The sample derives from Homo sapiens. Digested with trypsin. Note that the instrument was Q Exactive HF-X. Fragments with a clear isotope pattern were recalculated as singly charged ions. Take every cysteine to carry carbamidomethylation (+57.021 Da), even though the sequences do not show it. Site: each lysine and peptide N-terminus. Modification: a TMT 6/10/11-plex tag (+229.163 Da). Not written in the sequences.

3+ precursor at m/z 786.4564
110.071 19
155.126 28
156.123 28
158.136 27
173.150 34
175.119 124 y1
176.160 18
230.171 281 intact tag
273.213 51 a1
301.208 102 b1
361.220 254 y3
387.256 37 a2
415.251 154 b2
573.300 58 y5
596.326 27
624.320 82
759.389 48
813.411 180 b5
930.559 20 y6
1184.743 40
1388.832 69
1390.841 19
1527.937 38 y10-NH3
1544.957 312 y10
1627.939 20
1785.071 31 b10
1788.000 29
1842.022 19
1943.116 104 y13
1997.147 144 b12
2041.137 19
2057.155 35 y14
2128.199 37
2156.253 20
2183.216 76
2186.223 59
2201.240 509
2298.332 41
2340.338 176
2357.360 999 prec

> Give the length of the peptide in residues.
It has 15 residues.

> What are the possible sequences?
ANPWDGKSLKPDSVR
Posterior probability: 0.99

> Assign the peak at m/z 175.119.
Identity of m/z 175.119: y1 - the last residue (R), charge 1+.